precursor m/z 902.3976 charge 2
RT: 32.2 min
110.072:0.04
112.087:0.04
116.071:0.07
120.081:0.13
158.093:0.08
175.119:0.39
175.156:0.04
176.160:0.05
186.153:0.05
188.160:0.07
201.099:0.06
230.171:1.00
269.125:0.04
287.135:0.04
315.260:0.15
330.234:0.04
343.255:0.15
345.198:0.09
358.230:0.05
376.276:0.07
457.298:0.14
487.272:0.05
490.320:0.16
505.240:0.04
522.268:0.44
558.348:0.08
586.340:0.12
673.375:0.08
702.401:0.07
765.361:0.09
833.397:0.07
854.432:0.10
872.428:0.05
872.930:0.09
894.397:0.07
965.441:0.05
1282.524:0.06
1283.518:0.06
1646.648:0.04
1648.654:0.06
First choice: (tmt)-LNESC(cam)C(cam)SSDAFER
Assignment confidence: 0.99
Calculated monoisotopic mass: 1802.7766 Da; Error: +2.2 ppm; Backbone bonds with an ion: 7 of 12; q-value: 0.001; From protein: TATA element modulatory factor (Tmf1, B9EKI3); Species: Mus musculus
Peak labels: 112.087: imm R-NH3, 120.081: imm F, 158.093: y(1)-NH3, 175.119: y(1), 230.171: intact tag, 287.135: y(2)-NH3, 315.260: a(1), 343.255: b(1), 457.298: b(2), 505.240: y(4)-NH3, 522.268: y(4), 558.348: a(3), 586.340: b(3), 673.375: b(4), 833.397: b(5), 1282.524: b(9), 1283.518: b(9) M+1

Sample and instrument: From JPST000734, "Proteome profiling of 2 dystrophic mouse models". Source organism: Mus musculus. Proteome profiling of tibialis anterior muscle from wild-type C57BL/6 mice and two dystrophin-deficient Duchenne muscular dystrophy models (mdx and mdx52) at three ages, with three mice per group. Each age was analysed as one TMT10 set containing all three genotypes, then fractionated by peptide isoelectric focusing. The sample: strain: C57BL/6 background; material: tibialis anterior muscle; health: mixed: healthy and Duchenne muscular dystrophy models; multiplexed genotypes: wild type, mdx, mdx52 (3 mice each); fraction: IEF fraction 26. Digestion of the proteins employed trypsin. The instrument was Q Exactive, and the fragmentation method was HCD.